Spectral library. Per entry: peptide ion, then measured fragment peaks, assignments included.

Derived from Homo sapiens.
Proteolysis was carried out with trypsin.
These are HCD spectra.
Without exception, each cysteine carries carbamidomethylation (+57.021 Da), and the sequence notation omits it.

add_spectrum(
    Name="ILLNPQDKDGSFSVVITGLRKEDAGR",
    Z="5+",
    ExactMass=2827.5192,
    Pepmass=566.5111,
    peaks=[(199.179, 0.41, "a2"), (211.106, 0.03), (216.096, 0.09), (226.118, 0.08, "int(PQ)"), (227.174, 0.34, "b2"), (228.133, 0.11, "int(LN)"), (240.097, 0.03), (246.180, 0.03), (276.169, 0.03), (303.176, 0.47, "y3"), (329.181, 0.08), (341.144, 0.08, "int(PQD)"), (341.217, 0.07, "int(LLN)"), (343.158, 0.07), (418.202, 0.03, "y4"), (454.300, 0.07, "b4"), (501.275, 0.30, "y9++"), (543.288, 0.08, "y10-NH3++"), (543.797, 0.04), (551.799, 0.84, "y10++"), (574.355, 0.30), (595.060, 0.03), (599.336, 0.06, "y11-H2O++"), (599.827, 0.03, "y11-NH3++"), (600.322, 0.12), (608.340, 1.00, "y11++"), (618.318, 0.10), (619.329, 0.03), (657.874, 0.76, "y12++"), (673.418, 0.19), (699.363, 0.09), (707.411, 0.19, "y13++"), (717.371, 0.03, "y20+++"), (728.320, 0.06), (748.348, 0.03), (750.923, 0.18, "y14++"), (754.383, 0.05), (765.384, 0.11), (780.737, 0.03), (784.449, 0.03), (786.741, 0.06), (792.415, 0.20, "y22+++"), (800.423, 0.06), (801.470, 0.06), (802.480, 0.10), (876.399, 0.03), (894.424, 0.06), (895.448, 0.09), (896.475, 0.10), (897.489, 0.07), (913.501, 0.12), (931.520, 0.07), (944.401, 0.09), (945.417, 0.06), (953.995, 0.08, "y18++"), (962.410, 0.10), (1012.572, 0.08), (1022.485, 0.03), (1023.492, 0.08), (1037.035, 0.03), (1061.476, 0.03), (1075.562, 0.09, "y20++"), (1085.569, 0.03, "y10-NH3"), (1926.662, 0.03)]
)
Estimated probability: 0.99

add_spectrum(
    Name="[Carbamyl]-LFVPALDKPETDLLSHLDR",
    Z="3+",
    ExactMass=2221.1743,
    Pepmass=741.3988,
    peaks=[(105.398, 0.01), (120.081, 0.63, "imm F"), (129.102, 0.38, "a1"), (140.603, 0.01), (141.102, 0.05, "int(PA-CO)"), (143.118, 0.03), (150.567, 0.01), (157.097, 0.30, "b1"), (169.097, 0.15, "int(PA)"), (175.119, 0.10, "y1"), (182.791, 0.01), (209.232, 0.01), (212.102, 0.02), (215.139, 0.02), (219.149, 0.05), (226.118, 0.03), (227.174, 0.01, "int(LL)"), (233.165, 0.06), (244.129, 0.07, "int(DK)"), (261.160, 0.12), (268.166, 0.01, "int(VPA)"), (276.170, 0.03, "a2"), (282.182, 0.12, "int(PAL)"), (290.147, 0.02, "y2"), (290.187, 0.02), (304.166, 1.00, "b2"), (326.246, 0.02), (339.205, 0.02), (357.213, 0.02, "int(LDK)"), (375.240, 0.03, "a3"), (377.140, 0.01), (397.208, 0.24, "int(PALD)"), (403.233, 0.12, "b3"), (405.307, 0.01), (428.250, 0.02, "int(ALDK)"), (429.088, 0.03), (443.515, 0.01), (513.063, 0.01), (525.304, 0.18, "int(PALDK)"), (540.290, 0.04, "y4"), (624.364, 0.01), (627.321, 0.12, "y5"), (665.097, 0.01), (751.404, 0.02), (815.469, 0.01), (835.426, 0.01), (853.491, 0.07, "y7"), (869.893, 0.02), (897.776, 0.01), (910.483, 0.10, "b16++"), (967.476, 0.03), (973.494, 0.03), (983.110, 0.01), (1069.567, 0.04, "y9"), (1080.553, 0.03), (1131.030, 0.01), (1134.337, 0.01), (1152.807, 0.01), (1245.642, 0.01), (1295.658, 0.27, "y11"), (1305.982, 0.01), (1309.164, 0.01), (1336.530, 0.01), (1348.127, 0.01)]
)
Estimated probability: 0.99

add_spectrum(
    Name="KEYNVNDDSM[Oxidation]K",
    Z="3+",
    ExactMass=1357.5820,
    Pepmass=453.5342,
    peaks=[(102.056, 0.12, "imm E"), (114.390, 0.09), (129.103, 0.99, "y1-H2O"), (130.087, 0.19, "y1-NH3"), (133.024, 0.10), (135.200, 0.10), (136.076, 0.41, "imm Y"), (141.103, 0.13), (147.114, 0.12, "y1"), (198.024, 0.10), (223.254, 0.10), (227.017, 0.10), (240.135, 0.19, "b2-H2O"), (258.146, 0.13, "b2"), (262.788, 0.10), (273.121, 0.22), (278.112, 0.11, "int(YN)"), (295.154, 0.16), (317.183, 0.20, "y3-CH4SO"), (356.893, 0.13), (374.906, 0.15), (381.182, 0.54, "y3"), (421.208, 0.11, "b3"), (496.208, 0.21, "y4"), (518.229, 1.00, "b4-NH3"), (535.251, 0.60, "b4"), (547.235, 0.22, "y5-CH4SO"), (611.234, 0.47, "y5"), (629.325, 0.11), (634.314, 0.15, "b5"), (644.252, 0.16), (661.280, 0.23, "y6-CH4SO"), (672.258, 0.10), (708.253, 0.16, "y6-NH3"), (725.281, 0.42, "y6"), (741.055, 0.11), (1102.583, 0.12)]
)
Estimated probability: 0.99